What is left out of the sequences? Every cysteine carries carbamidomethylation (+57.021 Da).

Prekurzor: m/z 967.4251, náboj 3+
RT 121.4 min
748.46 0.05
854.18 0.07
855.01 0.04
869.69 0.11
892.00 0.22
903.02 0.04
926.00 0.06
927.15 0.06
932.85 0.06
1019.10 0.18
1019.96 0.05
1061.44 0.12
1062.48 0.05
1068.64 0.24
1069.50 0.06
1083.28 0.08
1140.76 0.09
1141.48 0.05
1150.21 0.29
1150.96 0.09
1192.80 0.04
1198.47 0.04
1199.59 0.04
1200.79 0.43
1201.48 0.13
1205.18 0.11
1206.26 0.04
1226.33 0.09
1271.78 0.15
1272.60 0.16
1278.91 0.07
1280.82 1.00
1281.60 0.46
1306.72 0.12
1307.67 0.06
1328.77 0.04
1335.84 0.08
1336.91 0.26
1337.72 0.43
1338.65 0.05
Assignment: NLICTYVDAILEHCHPNSDDEDNR
Confidence: 99%
Close rivals: none in contention
PTMs: only the fixed ones; Monoisotopic mass: 2899.2501 Da; Precursor mass error: +1.2 ppm; Intensity explained: 54%; Source protein: LanC-like protein 3 homolog (CG2061, Q9Y0Y7); Residues: 30-53; Organism: Drosophila melanogaster; Precursor neutral mass: 2899.253 Da
Annotation: 1280.82 (y21^2), 1200.79 (y20^2), 1150.21 (y19^2), 1336.91 (y22^2), 1068.64 (y18^2), 892.00 (y22^3), 1019.10 (y17^2), 1306.72 (b22^2), 1061.44 (y9), 869.69 (y14^2), 926.00 (y15^2), 1062.48 (y9+i), 1198.47 (y10)

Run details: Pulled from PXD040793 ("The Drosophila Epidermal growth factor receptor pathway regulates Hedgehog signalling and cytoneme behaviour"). In terms of species, the sample is from Drosophila melanogaster. Proteins were digested with trypsin. For these measurements the instrument was LTQ Orbitrap Velos and fragmentation was done by CID. MS2 resolution: low (0.5 m/z tolerance).